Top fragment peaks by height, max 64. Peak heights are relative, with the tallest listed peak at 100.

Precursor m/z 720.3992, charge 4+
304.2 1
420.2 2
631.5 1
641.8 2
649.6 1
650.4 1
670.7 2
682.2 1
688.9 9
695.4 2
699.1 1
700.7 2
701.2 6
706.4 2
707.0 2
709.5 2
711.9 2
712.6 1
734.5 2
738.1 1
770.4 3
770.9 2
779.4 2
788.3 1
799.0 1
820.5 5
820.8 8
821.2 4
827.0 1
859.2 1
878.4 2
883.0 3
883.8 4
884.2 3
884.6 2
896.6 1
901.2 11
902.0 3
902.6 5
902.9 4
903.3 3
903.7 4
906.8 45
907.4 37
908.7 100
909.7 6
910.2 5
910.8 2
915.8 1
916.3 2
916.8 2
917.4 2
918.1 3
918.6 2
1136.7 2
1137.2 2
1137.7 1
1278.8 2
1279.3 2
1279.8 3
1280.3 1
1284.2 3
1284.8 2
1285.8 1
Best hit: [+304.2071]-DTEEAK[+304.2071]EQINNYVEK[+304.2071]R (prob. 0.90)
Elemental formula: C106[13C]21H207N27[15N]6O41
Matched intensity: 2%
Cleavages seen: 3 of 15
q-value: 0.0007
Neutral mass: 2877.568 Da
Order not shown by the fragments: D1-K6, I9-R16
Peak identities:
b_8++ 770.4
b_7++ 706.4
b_6++ 641.8

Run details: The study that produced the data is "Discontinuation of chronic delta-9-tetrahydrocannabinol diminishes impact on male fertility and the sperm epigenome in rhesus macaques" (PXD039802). The sample analysed here came from Macaca mulatta. Recorded for this sample: run type: fraction series; material: seminal fluid; mixed conditions: pre-THC, moderate THC, heavy THC and post-discontinuation samples plus pooled reference. Proteins were digested with trypsin. Data were collected on Orbitrap Fusion. Expect fragment mass errors of up to 0.5 m/z.